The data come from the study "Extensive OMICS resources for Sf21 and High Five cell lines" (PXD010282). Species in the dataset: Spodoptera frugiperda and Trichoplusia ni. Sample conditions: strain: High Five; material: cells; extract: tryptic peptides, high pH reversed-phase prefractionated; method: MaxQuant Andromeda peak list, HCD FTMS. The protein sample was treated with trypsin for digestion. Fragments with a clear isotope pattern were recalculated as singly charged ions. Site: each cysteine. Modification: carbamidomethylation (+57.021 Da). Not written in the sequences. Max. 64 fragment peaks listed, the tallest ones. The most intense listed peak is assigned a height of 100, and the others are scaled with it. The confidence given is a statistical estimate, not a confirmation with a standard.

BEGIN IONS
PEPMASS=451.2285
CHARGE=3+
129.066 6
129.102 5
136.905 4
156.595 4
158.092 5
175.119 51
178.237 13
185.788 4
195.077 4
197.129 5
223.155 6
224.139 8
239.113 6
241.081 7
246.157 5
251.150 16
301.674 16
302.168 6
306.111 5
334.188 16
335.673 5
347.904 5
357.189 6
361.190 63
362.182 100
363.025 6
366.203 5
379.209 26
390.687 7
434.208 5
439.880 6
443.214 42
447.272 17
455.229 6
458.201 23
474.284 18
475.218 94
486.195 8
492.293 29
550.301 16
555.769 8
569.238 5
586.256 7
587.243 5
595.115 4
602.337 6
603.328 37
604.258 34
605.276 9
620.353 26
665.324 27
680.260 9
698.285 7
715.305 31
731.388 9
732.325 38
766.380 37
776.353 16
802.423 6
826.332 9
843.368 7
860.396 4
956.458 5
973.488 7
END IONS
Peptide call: QLHLQQENGER
P(correct): 99%
PTMs: none
Formula: C55H90N20O20
Precursor mass error: -0.3 ppm
Bond coverage: 8 of 10
Protein: Methylosome subunit pICln-like (LOC113505175, A0A7E5WTS1)
Residues: 187-197
Organism: Trichoplusia ni
Measured neutral mass: 1350.664 Da
Identified fragments: 158.092 y1-NH3 | 175.119 y1 | 223.155 internal LH-CO | 224.139 b2-H2O | 251.150 internal LH | 301.674 b5-H2O++ | 302.168 b5-NH3++ | 361.190 y3 | 362.182 b3-NH3 | 379.209 b3 | 458.201 y4-NH3 | 474.284 b4-H2O | 475.218 y4 | 492.293 b4 | 555.769 y9++ | 586.256 y5-H2O | 587.243 y5-NH3 | 602.337 b5-H2O | 603.328 b5-NH3 | 604.258 y5 | 620.353 b5 | 715.305 y6-NH3 | 731.388 b6-NH3 | 732.325 y6 | 843.368 y7-NH3 | 860.396 y7 | 956.458 y8-NH3 | 973.488 y8